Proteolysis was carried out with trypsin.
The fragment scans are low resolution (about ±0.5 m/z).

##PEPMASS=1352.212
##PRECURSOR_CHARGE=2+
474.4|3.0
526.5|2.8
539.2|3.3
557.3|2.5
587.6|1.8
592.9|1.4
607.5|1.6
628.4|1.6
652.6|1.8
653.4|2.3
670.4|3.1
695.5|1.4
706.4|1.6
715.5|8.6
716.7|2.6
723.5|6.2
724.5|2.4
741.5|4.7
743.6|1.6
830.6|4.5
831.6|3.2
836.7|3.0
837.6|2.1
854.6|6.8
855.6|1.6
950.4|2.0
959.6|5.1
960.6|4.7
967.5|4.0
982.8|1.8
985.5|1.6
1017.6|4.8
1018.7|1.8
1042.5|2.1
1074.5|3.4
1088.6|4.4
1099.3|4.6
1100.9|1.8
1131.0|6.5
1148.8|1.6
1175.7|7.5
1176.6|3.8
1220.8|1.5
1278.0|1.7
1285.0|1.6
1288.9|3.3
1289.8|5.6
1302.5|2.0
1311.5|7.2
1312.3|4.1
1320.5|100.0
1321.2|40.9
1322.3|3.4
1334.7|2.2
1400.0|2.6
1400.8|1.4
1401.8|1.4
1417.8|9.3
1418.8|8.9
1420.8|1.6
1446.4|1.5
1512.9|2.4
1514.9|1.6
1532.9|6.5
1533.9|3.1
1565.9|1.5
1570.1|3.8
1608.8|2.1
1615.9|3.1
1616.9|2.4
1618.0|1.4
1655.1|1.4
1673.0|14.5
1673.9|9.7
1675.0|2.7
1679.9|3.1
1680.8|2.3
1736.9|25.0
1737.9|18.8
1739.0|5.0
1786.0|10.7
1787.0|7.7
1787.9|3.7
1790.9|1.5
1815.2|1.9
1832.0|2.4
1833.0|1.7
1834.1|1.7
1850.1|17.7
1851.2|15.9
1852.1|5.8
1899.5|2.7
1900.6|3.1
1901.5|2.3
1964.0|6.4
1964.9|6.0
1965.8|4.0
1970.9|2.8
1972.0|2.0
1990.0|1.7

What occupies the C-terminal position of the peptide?
Residue: arginine (R).

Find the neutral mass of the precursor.
(m/z − 1.00728) × 2 = 2702.409 Da.

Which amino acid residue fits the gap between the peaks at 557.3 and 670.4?
The gap amounts to 113.1; the matching residue is leucine or isoleucine (L/I) at residue mass 113.1.

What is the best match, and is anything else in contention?
1. SLQDIIAILGM[+15.9949]DELSEEDKLTVVR - 99%

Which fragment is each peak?
y4	474.4
y6 +KL	715.5
y7 +D	830.6
y8 +E	959.6
y9 +E	1088.6
y10 +S	1175.7
y11 +L	1288.9
y12 +E	1417.8
y13 +D	1532.9
y14 +M[+15.9949]	1679.9
y15 +G	1736.9
y16 +L	1850.1
y18(2+) +AI	1017.6
b5	557.3
b6 +I	670.4
b7 +A	741.5
b8 +I	854.6
b9 +L	967.5
b15	1615.9
y16-H2O	1832.0
b6-NH3	653.4
b7-H2O	723.5
b8-H2O	836.7
b18-H2O	1970.9
y6 isotope	716.7
b8 isotope	855.6
y10 isotope	1176.6
y12 isotope	1418.8
y13 isotope	1533.9
b15 isotope	1616.9
y14 isotope	1680.8
y15 isotope	1737.9
y16 isotope	1851.2

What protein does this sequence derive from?
ATP synthase subunit beta (A0A8W8M9U1), residues 431 to 454 (other genes whose proteins hold it: 2).

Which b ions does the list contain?
b5, b6, b7, b8, b9 and b15.